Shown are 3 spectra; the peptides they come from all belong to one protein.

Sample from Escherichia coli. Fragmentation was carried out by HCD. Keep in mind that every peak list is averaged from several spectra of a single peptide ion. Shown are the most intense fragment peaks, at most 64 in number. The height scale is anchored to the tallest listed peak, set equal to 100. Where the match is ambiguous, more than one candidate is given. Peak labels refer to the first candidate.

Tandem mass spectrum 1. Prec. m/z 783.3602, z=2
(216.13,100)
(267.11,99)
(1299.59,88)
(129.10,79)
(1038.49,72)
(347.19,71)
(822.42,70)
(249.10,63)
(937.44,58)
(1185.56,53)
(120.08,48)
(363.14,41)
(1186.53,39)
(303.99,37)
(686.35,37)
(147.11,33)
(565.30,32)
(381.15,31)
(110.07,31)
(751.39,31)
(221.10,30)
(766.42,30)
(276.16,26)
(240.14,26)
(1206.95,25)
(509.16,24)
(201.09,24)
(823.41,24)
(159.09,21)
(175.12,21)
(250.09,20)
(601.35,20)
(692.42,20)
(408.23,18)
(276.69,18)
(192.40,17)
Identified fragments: 175.12 (y1), 565.30 (y5), 751.39 (y6), 822.42 (y7), 937.44 (y8), 1038.49 (y9), 1185.56 (y10), 1299.59 (y11), 267.11 (b2), 381.15 (b3), 249.10 (b2-H2O), 363.14 (b3-H2O), 110.07 (imm H), 120.08 (imm F), 159.09 (imm W), 823.41 (y7 13C)
What it could be:
- EHNFTDAWSGFVR | secure

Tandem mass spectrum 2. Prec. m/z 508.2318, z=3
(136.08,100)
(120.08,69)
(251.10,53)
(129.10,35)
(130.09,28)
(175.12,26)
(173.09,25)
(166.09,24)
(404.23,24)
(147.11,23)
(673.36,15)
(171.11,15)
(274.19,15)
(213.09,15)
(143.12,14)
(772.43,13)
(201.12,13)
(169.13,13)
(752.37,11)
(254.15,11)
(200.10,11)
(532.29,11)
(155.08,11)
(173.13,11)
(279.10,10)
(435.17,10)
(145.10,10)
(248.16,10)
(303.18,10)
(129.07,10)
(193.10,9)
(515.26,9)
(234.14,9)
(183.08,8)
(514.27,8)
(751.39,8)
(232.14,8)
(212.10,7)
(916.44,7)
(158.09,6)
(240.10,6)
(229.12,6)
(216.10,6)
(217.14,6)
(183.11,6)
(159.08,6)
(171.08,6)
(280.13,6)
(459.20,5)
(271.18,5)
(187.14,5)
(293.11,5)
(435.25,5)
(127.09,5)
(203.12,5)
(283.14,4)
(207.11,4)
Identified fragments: 175.12 (y1), 232.14 (y2), 303.18 (y3), 404.23 (y4), 532.29 (y5), 752.37 (y7), 279.10 (b2), 158.09 (y1-NH3), 514.27 (y5-H2O), 515.26 (y5-NH3), 251.10 (a2), 136.08 (imm Y)
What it could be:
- DYETVYGYQTAGR | secure

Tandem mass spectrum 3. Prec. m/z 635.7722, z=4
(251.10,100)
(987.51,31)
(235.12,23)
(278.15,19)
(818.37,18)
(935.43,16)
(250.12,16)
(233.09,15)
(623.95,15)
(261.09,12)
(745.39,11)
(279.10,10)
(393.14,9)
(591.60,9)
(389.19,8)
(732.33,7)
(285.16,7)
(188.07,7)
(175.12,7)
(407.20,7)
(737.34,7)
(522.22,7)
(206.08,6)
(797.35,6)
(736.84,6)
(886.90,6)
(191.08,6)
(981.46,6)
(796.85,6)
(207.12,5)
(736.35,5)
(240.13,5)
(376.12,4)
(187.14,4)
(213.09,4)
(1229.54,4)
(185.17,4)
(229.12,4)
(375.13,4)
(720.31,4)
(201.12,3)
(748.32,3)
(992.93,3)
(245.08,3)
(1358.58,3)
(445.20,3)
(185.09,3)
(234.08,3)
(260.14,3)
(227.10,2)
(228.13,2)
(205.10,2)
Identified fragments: 278.15 (y2), 407.20 (y3), 522.22 (y4), 736.35 (y6), 981.46 (y9), 736.84 (y13²⁺), 818.37 (y14²⁺), 886.90 (y15²⁺), 591.60 (y15³⁺), 935.43 (y16²⁺), 623.95 (y16³⁺), 992.93 (y17²⁺), 279.10 (b2), 393.14 (b3), 260.14 (y2-H2O), 389.19 (y3-H2O), 261.09 (b2-H2O), 375.13 (b3-H2O), 376.12 (b3-NH3), 251.10 (a2), 185.09 (internal DP-CO), 201.12 (internal LD-CO), 207.12 (internal PH-CO), 213.09 (internal DP), 229.12 (internal LD), 235.12 (internal PH), 245.08 (internal DE), 737.34 (y13²⁺ 13C)
What it could be:
- DYNYDPHYGRYDSSATLDEMK | secure

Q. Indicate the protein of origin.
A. Vitamin B12 transporter BtuB (btuB, P06129).

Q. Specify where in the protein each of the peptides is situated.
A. EHNFTDAWSGFVR (227-239), DYNYDPHYGRYDSSATLDEMK (294-314), DYETVYGYQTAGR (592-604).

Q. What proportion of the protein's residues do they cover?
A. In residues: 47 of 614, or 8%.